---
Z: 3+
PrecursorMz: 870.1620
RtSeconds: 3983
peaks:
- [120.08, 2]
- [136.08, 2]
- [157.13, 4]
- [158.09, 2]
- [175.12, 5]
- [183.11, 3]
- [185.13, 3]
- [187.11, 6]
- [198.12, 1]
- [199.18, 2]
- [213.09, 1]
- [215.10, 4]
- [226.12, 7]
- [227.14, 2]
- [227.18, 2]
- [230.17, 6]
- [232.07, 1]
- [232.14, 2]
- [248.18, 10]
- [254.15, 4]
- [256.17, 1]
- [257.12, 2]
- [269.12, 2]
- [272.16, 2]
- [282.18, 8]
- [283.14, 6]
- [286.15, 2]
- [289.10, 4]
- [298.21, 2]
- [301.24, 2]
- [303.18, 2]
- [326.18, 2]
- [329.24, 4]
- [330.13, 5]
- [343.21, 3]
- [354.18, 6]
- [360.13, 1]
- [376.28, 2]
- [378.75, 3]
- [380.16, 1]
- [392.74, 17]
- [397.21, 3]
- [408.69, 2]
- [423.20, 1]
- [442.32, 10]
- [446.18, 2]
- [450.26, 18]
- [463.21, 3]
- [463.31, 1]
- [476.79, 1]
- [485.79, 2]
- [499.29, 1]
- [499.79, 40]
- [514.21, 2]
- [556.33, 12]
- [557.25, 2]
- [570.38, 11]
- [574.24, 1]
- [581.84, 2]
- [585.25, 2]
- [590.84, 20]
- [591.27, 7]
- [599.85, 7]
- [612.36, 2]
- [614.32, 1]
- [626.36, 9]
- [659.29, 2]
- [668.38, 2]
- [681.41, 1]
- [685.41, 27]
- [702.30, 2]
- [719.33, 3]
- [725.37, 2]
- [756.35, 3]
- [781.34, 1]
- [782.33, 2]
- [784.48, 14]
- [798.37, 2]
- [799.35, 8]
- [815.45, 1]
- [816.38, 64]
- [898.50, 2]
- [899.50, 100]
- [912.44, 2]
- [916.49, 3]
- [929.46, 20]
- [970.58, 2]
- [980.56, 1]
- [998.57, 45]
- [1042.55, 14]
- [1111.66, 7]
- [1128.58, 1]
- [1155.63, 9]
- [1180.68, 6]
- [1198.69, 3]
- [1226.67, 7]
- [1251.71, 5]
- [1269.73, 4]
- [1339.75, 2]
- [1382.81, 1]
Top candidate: [TMT6plex]-VLQDVDVLSALALLLPQGAC[Carbamidomethyl]AGR
P(correct): 99%
Precursor mass error: +0.8 ppm; Species: Rattus norvegicus; Observed mass: 2607.464 Da
Annotation: internal AL-28 = 157.13, y1-17 = 158.09, y1 = 175.12, internal AL = 185.13, internal DV-28 = 187.11, internal PQ-28 = 198.12, internal LL-28 = 199.18, internal DV = 215.10, internal PQ = 226.12, internal LL = 227.18, cleaved tag = 230.17, internal AC[Carbamidomethyl] = 232.07, y2 = 232.14, internal LSA-18 = 254.15, internal ALA = 256.17, internal QGA = 257.12, internal LSA = 272.16, internal PQG = 283.14, y3-17 = 286.15, internal GAC[Carbamidomethyl] = 289.10, internal LAL = 298.21, a1 = 301.24, y3 = 303.18, b1 = 329.24, internal DVD = 330.13, internal PQGA = 354.18, internal GAC[Carbamidomethyl]A = 360.13, y8^2+ = 408.69, b2 = 442.32, y4-17 = 446.18, y4 = 463.21, internal PQGAC[Carbamidomethyl] = 514.21, b3 = 570.38, y6-17 = 574.24, internal PQGAC[Carbamidomethyl]A = 585.25, y6 = 591.27, b4-17 = 668.38, b4 = 685.41, y7-17 = 702.30, y7 = 719.33, b5 = 784.48, y8-17 = 799.35, y8 = 816.38, b6 = 899.50, y9-17 = 912.44, y9 = 929.46, a7 = 970.58, b7-18 = 980.56, b7 = 998.57, y10 = 1042.55, b8 = 1111.66, y11 = 1155.63, b9-18 = 1180.68, b9 = 1198.69, y12 = 1226.67, b10-18 = 1251.71, b10 = 1269.73, y13 = 1339.75, b11 = 1382.81

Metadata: organism=Rattus norvegicus. The sample: material: whole brain. Digestion was done with trypsin. Precursors were fragmented using HCD; instrument: Orbitrap Fusion.